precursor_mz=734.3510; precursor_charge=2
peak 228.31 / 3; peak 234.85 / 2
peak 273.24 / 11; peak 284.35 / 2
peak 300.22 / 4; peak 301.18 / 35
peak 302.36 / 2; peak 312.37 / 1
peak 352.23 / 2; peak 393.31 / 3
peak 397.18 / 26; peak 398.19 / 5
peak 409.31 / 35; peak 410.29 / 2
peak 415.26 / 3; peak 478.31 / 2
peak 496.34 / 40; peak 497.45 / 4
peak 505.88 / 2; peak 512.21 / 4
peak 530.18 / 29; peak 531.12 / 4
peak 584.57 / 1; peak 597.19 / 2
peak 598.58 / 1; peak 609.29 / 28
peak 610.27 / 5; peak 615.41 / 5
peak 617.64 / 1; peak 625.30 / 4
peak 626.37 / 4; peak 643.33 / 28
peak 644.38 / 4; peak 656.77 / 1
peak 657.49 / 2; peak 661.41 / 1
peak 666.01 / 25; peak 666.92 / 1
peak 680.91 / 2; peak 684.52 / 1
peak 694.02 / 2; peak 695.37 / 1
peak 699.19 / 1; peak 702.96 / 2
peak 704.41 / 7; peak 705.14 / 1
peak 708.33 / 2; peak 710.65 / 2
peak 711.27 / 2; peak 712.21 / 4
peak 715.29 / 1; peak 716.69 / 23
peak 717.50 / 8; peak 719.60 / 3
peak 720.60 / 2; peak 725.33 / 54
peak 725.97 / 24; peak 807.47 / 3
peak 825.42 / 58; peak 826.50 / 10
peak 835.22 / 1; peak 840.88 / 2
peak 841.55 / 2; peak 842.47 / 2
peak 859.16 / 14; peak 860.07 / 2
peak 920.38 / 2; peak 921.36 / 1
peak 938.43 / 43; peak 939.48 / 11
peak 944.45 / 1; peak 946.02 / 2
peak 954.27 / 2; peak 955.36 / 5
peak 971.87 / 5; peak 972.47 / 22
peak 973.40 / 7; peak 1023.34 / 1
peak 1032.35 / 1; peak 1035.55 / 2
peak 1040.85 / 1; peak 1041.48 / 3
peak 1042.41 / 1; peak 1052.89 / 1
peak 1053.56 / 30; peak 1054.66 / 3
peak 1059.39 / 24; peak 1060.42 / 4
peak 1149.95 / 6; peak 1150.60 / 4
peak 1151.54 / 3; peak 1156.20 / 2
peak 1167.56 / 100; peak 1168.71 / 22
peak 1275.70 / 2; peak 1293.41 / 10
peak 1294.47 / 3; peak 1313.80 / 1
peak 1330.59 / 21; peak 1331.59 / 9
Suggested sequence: HYNDISELSPHR [0.50]; HYNDLSELSPHR [0.50]
The sequence fits with Ile and with Leu.
Annotation, assuming the first:
ion	m/z
y3	409.31
y4	496.34
y5	609.29
y7	825.42
y8	938.43
y9	1053.56
y10	1167.56
y11	1330.59
y11++	666.01
b2	301.18
b3	415.26
b4	530.18
b5	643.33
b7	859.16
b8	972.47
b9	1059.39
b11	1293.41
y4-H2O	478.31
y7-H2O	807.47
y8-H2O	920.38
y10-NH3	1150.60
b3-H2O	397.18
b4-H2O	512.21
b5-H2O	625.30
b6-H2O	712.21
b8-NH3	955.36
b9-H2O	1041.48
a2	273.24
a5	615.41
prec-H2O++	725.33
y3 13C	410.29
y4 13C	497.45
b4 13C	531.12
y5 13C	610.27
b5 13C	644.38
y7 13C	826.50
b7 13C	860.07
y8-H2O 13C	921.36
y8 13C	939.48
b8 13C	973.40
y9 13C	1054.66
b9 13C	1060.42
y10-NH3 13C	1151.54
y10 13C	1168.71
b11 13C	1294.47
y11 13C	1331.59

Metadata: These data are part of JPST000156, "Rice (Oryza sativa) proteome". The sample is from Oryza sativa. Digestion protease: trypsin. Analysis was carried out on LTQ Orbitrap. MS2 resolution: low (0.5 m/z tolerance).